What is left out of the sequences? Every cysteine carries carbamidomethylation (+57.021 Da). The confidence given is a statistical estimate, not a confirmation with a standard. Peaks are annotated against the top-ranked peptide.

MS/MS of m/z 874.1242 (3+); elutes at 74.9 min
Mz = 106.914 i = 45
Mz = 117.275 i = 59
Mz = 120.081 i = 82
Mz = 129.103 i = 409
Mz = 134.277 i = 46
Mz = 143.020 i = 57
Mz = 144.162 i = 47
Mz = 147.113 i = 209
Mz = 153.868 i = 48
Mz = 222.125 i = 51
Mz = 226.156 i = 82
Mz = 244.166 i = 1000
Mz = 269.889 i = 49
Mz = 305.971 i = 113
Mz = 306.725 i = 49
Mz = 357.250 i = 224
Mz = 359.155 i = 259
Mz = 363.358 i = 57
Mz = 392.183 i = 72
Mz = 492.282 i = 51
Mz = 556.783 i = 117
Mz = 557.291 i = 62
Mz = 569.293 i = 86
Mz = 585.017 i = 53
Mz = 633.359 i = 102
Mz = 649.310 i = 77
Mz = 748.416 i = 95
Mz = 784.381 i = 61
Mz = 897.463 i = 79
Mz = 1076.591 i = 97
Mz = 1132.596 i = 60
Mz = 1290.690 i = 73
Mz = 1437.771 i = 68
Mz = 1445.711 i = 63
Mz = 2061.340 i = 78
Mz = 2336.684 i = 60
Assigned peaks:
* 244.166 = y2
* 129.103 = y1-H2O
* 359.155 = b3
* 357.250 = y3
* 147.113 = y1
* 556.783 = b10++
* 1076.591 = y9
* 748.416 = y6
* 569.293 = b5
* 120.081 = F immonium
* 226.156 = y2-H2O
* 897.463 = b8
* 1290.690 = y11
* 392.183 = internal-YLD
* 1437.771 = y12
* 1445.711 = b13
* 784.381 = b7
Top candidate: KDDPLTNLNTAFDVAEKYLDIPK
Confidence in the match: firm, 99%
Also possible: none close
PTMs: none | Theoretical neutral mass: 2619.3432 Da | Error: +2.9 ppm | Matched intensity: 73% | Bonds covered: 13 of 22 | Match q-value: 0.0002 | From protein: Alpha-actinin-1 (ACTN1, P12814) | Species: Homo sapiens | Observed mass: 2619.351 Da | Residues whose order the peaks leave open: K1-D3, P4-L5, T6-N7, N9-T10, A15-K17, Y18-D20

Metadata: Taxon: Homo sapiens. Sample conditions: run type: fraction series; material: kidney cortex biopsy, pooled; fraction: gel slice 07. The proteins underwent trypsin digestion. Source instrument: Q Exactive HF.